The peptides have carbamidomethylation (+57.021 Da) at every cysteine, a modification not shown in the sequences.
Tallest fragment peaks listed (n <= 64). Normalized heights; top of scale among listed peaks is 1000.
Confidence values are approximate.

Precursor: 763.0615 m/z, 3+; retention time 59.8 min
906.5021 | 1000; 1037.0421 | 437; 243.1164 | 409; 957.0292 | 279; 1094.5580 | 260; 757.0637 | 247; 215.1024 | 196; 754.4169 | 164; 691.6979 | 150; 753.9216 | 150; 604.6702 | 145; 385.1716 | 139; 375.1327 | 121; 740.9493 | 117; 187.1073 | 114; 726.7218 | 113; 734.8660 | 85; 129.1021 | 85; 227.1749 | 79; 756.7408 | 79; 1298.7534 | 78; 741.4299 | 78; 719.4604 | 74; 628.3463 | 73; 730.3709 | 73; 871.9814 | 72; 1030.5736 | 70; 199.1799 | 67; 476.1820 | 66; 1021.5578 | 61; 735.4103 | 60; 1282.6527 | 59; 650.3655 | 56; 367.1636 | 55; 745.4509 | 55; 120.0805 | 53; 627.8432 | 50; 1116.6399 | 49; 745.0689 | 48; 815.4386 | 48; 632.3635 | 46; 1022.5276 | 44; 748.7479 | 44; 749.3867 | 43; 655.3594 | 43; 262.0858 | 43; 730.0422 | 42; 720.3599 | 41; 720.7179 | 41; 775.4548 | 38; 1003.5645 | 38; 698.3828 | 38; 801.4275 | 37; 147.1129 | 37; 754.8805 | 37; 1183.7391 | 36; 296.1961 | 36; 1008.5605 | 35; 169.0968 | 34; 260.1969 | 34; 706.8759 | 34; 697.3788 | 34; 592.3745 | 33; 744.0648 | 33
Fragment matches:
y1 +K 147.11
y2 +L 260.20
y13 2+ 801.43
y15 2+ +PL 906.50
y16 2+ +T 957.03
y17 2+ +C 1037.04
y17 3+ 691.70
y18 2+ +D 1094.56
y18 3+ 730.04
b2 +VD 215.10
b3 +C 375.13
b4 +T 476.18
y1-H2O 129.10
a2 187.11
p-H2O 3+ 757.06
int. CT 262.09
y18 3+ iso1 730.37
Suggested sequence: VDCTPLMYSLVYNLTKELK
Conf.: 90%
Modifications: only the fixed ones
Share of listed intensity explained: 49%
Bonds covered: 7 of 18
Observed mass: 2286.163 Da
Stretches of unproven order: P5-L6, M7-E17

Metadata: Recorded for this sample: run type: standard. Spectra were acquired by HCD fragmentation. The peptides are synthetic standards.